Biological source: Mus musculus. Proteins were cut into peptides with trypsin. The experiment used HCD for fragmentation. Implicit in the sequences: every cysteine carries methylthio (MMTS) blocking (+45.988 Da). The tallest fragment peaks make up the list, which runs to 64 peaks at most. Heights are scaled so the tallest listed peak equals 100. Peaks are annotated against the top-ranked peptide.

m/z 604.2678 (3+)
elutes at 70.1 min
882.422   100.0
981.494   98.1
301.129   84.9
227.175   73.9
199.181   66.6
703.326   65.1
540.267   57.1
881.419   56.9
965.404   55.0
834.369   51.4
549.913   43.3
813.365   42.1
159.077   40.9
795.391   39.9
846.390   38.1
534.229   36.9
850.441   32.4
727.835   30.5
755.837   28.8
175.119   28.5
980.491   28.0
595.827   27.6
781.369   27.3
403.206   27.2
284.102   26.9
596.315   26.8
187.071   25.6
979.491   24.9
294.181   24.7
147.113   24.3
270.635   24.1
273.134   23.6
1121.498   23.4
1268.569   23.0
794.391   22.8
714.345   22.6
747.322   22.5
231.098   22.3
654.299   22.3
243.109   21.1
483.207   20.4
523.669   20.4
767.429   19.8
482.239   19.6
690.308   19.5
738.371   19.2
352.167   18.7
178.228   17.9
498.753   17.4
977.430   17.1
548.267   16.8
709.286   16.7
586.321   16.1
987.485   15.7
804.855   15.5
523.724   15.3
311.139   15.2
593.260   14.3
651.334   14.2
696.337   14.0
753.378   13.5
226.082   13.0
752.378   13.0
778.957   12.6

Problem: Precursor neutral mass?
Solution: 1809.782 Da. Working: subtract the proton mass 1.00728 from the m/z, then multiply by 3.

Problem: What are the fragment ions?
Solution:
175.119	y1
403.206	y3
540.267	y4
270.635	y4^2
703.326	y5
352.167	y5^2
834.369	y6
965.404	y7
483.207	y7^2
1121.498	y9
1268.569	y10
755.837	y12^2
549.913	y13^3
301.129	b2
747.322	b6
846.390	b7
977.430	b8
273.134	a2

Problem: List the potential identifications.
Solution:
#1 YHNQFGVMMYHNNR - confident, 99%